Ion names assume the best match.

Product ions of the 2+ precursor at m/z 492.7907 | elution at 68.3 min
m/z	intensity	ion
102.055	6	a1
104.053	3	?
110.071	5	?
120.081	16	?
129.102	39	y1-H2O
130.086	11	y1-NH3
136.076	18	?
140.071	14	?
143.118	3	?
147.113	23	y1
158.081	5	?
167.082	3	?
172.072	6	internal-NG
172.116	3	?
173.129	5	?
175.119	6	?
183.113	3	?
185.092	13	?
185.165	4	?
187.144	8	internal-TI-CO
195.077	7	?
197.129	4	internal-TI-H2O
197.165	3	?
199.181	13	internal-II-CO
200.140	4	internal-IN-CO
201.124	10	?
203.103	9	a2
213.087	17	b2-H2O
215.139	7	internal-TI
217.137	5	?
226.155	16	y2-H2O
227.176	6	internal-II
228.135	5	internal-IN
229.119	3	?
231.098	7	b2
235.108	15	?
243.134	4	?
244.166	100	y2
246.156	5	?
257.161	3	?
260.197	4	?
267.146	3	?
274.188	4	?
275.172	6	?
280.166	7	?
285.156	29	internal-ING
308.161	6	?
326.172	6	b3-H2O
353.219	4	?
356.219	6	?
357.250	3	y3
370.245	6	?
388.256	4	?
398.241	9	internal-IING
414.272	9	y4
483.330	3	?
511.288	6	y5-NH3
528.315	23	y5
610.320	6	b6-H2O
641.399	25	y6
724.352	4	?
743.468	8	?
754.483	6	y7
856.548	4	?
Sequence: ETIINGLPK (0.99)
Mods: none
Chemical formula: C44H77N11O14
Cleavages seen: 7 of 8
Source protein: ATPase AAA-type core domain-containing protein (HMPREF0397_1667, D5REN2)
Position in protein: 72-80
Observed mass: 983.567 Da

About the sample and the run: This one is from Fusobacterium nucleatum subsp. nucleatum ATCC 23726. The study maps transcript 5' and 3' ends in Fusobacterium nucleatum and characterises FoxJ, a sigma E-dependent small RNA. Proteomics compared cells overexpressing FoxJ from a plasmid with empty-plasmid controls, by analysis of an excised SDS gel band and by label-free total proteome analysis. Recorded for this sample: strain: ATCC 23726; material: cells; genome: NZ_CP028109.1. The protease here was trypsin. The instrument was Orbitrap Fusion, and the fragmentation method was HCD.